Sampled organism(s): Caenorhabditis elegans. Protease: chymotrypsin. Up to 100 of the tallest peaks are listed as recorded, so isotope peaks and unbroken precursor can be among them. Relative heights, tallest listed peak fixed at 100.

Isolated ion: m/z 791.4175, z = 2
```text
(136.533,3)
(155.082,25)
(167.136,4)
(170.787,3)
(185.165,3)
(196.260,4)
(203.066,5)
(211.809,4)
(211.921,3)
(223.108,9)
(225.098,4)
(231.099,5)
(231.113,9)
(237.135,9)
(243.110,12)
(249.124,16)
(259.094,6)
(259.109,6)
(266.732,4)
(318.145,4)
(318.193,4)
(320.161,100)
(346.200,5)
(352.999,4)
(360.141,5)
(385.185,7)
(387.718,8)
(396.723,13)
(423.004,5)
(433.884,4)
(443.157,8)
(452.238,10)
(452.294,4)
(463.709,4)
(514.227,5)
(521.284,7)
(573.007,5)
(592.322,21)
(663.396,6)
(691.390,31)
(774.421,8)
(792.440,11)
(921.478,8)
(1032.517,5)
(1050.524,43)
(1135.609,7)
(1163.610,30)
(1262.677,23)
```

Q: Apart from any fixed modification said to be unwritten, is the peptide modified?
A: No, nothing to report.

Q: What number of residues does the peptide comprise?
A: A total of 16 residues.

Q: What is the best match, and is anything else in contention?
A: HVVGGAAVTEEIVPGF [0.99]

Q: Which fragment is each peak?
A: int. PG (155.082) | y2 (223.108) | int. TE (231.099) | b2 (237.135) | int. EE (259.094) | b3-H2O (318.193) | y3 (320.161) | b8(2+) (346.200) | int. TEE (360.141) | b9-H2O(2+) (387.718) | b9(2+) (396.723) | b10-H2O(2+) (452.238) | b6 (521.284) | b7 (592.322) | a8 (663.396) | b8 (691.390) | b9-H2O (774.421) | b10 (921.478) | b11-H2O (1032.517) | b11 (1050.524) | a12 (1135.609) | b12 (1163.610) | b13 (1262.677)

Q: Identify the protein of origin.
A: Pyridine nucleotide-disulfide oxidoreductase domain-containing protein 2 (CELE_F37C4.6, O61196), residues 47 to 62.

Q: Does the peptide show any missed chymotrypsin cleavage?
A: No missed sites.

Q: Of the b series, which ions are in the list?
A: b2, b6, b7, b8, b9, b10, b11, b12 and b13.